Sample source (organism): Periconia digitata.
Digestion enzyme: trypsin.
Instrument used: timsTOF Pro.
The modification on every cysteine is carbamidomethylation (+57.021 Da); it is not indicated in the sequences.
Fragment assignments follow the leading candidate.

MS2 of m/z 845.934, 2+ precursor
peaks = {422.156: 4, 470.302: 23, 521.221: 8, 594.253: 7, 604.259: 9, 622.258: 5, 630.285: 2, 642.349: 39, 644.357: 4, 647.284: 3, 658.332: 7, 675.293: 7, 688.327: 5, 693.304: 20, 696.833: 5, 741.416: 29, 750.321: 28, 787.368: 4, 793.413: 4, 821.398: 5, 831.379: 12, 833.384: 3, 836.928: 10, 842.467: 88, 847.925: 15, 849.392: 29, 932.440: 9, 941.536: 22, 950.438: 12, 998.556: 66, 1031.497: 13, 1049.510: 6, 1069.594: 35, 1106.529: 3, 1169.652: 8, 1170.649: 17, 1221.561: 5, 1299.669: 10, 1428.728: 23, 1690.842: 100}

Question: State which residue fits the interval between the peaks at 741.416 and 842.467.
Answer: Difference 101.051, in line with threonine (T) (residue mass 101.048).

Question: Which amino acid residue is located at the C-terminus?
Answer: Arginine [R].

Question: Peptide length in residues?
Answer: 16 residues in total.

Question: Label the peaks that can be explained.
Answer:
- internal-YEE, 422.156
- y4, 470.302
- b4, 521.221
- b5-H2O, 604.259
- y6, 642.349
- b6-H2O, 675.293
- b6, 693.304
- y7, 741.416
- b7, 750.321
- a8, 821.398
- b8-H2O, 831.379
- precursor-H2O++, 836.928
- y8, 842.467
- b8, 849.392
- b9-H2O, 932.440
- y9, 941.536
- b9, 950.438
- y10, 998.556
- b10-H2O, 1031.497
- b10, 1049.510
- y11, 1069.594
- b11, 1106.529
- y12, 1170.649
- b12, 1221.561
- y13, 1299.669
- y14, 1428.728
- precursor, 1690.842

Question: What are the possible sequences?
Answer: VYEETAGVTVGDPVVR
ID confidence: high, 99%

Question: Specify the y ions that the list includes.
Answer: y4, y6, y7, y8, y9, y10, y11, y12, y13 and y14.

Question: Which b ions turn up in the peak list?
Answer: b4, b6, b7, b8, b9, b10, b11 and b12.